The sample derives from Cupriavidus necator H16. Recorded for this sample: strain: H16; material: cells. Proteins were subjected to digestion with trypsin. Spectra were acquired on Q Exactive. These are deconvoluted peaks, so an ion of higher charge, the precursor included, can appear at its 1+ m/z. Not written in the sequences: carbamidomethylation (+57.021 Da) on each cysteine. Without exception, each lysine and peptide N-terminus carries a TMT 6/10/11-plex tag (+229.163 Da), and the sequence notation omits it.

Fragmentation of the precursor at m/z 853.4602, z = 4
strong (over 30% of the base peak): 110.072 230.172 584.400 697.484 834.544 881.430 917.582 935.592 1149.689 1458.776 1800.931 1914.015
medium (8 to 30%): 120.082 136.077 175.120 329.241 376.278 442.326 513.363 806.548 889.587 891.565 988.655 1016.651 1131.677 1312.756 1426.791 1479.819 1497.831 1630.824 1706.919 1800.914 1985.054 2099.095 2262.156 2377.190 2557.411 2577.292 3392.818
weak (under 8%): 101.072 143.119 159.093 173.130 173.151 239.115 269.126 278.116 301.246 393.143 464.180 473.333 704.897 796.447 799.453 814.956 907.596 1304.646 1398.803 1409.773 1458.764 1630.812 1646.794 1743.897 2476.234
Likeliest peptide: VIAALHTVDYNAIGLGDYGKPGNYFQR
Estimated probability: 0.99
Modifications: only the fixed ones | Calculated monoisotopic mass: 3409.8189 Da | Precursor error: -2.1 ppm | Matched intensity: 80% | Bonds covered: 18 of 26 | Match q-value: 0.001 | Protein: Phosphotransferase family protein (H16_A1099, Q0KCN1) | Protein positions: 150-176 | Species: Cupriavidus necator | Measured neutral mass: 3409.812 Da
Peaks accounted for: 110.072 is Imm-H; 697.484 is b(5); 584.400 is b(4); 1149.689 is b(9); 1800.931 is y(14); 834.544 is b(6); 935.592 is b(7); 917.582 is b(7)-18; 230.172 is intact tag; 881.430 is y(7); 1914.015 is y(15); 1131.677 is b(9)-18; 513.363 is b(3); 2262.156 is y(18); 1426.791 is b(11); 1497.831 is b(12); 175.120 is y(1); 2377.190 is y(19); 136.077 is Imm-Y; 2099.095 is y(17); 1985.054 is y(16); 1016.651 is b(8)-18; 442.326 is b(2); 329.241 is b(1); 1312.756 is b(10); 1479.819 is b(12)-18; 120.082 is Imm-F; 2577.292 is y(21); 806.548 is a(6); 1409.773 is b(11)-17; 2476.234 is y(20); 239.115 is internal-HT; 1743.897 is y(13); 1630.812 is y(12); 393.143 is internal-DYN; 301.246 is a(1); 907.596 is a(7); 704.897 is b(11)-18^2+; 464.180 is internal-DYNA; 101.072 is Imm-Q; 1458.764 is y(10); 1398.803 is a(11); 278.116 is internal-YN; 269.126 is internal-PGN